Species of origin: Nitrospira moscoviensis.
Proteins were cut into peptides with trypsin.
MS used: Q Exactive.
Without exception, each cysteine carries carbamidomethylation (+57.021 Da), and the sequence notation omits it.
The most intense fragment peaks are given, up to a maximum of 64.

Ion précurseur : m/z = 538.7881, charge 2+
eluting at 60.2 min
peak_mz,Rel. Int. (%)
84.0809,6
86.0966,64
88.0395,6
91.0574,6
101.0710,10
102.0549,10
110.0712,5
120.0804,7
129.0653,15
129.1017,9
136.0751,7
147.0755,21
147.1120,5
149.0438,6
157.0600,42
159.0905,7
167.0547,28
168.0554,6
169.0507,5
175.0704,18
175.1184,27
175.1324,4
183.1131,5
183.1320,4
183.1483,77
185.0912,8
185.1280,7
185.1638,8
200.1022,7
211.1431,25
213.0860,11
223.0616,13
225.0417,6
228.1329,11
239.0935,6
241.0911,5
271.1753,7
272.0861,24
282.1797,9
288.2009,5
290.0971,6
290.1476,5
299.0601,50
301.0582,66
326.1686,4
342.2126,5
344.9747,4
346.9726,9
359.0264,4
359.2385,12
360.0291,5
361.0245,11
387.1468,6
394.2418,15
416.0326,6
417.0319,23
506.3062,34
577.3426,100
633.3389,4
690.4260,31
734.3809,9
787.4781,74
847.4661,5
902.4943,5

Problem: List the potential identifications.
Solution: SSDPIAFALR
Certainty: 99%

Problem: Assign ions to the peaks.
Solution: 175.1184 (y1), 288.2009 (y2), 359.2385 (y3), 506.3062 (y4), 577.3426 (y5), 690.4260 (y6), 787.4781 (y7), 394.2418 (y7++), 175.0704 (b2), 290.0971 (b3), 387.1468 (b4), 271.1753 (y2-NH3), 342.2126 (y3-NH3), 157.0600 (b2-H2O), 272.0861 (b3-H2O), 147.0755 (a2), 183.1483 (PI-CO internal), 185.0912 (DP-CO internal), 185.1280 (IA internal), 211.1431 (PI internal), 213.0860 (DP internal), 282.1797 (PIA internal), 290.1476 (AFA internal), 326.1686 (DPI internal), 86.0966 (imm. L/I), 88.0395 (imm. D), 120.0804 (imm. F)

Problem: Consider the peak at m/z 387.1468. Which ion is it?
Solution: You are looking at b4 at m/z 387.1468, which corresponds to the first 4 residues (SSDP), charge 1+.

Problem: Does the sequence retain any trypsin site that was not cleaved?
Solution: Missed sites: 0.